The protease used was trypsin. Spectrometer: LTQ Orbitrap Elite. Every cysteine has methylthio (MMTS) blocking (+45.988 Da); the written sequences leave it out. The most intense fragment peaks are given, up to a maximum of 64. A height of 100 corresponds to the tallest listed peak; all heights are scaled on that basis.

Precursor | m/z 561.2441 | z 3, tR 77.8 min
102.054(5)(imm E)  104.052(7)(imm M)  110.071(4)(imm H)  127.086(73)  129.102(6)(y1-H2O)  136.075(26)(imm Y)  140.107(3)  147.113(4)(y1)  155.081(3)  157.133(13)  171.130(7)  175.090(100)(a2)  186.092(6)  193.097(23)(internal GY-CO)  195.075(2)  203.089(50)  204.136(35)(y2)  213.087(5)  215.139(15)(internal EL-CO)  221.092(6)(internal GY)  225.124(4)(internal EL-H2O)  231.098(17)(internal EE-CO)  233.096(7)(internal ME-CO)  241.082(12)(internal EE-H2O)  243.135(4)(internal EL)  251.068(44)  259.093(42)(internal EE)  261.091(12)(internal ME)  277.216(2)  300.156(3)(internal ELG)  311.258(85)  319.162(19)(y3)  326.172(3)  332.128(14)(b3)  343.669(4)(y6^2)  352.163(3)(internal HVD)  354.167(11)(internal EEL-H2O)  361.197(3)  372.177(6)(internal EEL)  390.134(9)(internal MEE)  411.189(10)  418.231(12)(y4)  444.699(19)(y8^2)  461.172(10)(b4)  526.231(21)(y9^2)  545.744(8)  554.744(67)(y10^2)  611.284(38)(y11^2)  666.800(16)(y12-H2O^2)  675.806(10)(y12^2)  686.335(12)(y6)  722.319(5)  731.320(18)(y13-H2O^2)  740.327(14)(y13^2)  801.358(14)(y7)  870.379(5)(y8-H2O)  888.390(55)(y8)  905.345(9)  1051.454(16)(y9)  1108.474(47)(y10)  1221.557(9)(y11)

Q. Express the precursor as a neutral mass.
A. Mass (neutral) 1680.710 Da, computed as (m/z − 1.00728) × 3.

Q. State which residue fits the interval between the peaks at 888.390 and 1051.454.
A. That is a gap of 163.064, so it matches tyrosine (Y) (residue mass 163.063).

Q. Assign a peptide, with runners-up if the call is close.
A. AMEELGYSDMHVDGK
Estimated probability: 99%

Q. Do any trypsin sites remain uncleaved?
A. None were missed.

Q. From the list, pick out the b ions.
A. b3 and b4.

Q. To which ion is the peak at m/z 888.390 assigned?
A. m/z 888.390 is y8: the last 8 residues (SDMHVDGK), charge 1+.